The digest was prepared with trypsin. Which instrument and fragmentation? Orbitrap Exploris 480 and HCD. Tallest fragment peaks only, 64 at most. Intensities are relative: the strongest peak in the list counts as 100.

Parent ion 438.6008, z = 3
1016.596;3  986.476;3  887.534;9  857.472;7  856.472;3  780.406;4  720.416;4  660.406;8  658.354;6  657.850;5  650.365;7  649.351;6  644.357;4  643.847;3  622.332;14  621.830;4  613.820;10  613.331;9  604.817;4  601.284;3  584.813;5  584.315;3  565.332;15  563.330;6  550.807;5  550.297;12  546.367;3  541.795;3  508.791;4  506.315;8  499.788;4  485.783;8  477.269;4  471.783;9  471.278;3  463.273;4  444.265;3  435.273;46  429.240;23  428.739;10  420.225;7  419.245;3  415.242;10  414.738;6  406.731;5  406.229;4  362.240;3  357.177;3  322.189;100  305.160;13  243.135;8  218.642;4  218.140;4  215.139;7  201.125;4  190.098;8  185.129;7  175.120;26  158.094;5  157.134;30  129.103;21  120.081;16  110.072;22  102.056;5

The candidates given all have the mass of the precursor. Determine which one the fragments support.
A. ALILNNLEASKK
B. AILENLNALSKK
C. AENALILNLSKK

B

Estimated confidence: confident
Peak annotations: {"y6-NH3++": 322.189, "a2": 157.134, "y1-H2O": 129.103, "y10++": 565.332, "y8": 887.534, "y6": 660.406, "b2": 185.129, "Imm-E": 102.056, "y9-H2O++": 499.788, "y9++": 508.791, "y3": 362.240, "LEN internal": 357.177, "y5": 546.367, "y8++": 444.265}
Likely interfering peptide: KKYDLAHIESGAIFR (4+), giving y1 175.120, y3 435.273, y5 563.330, y6 650.365, b7 856.472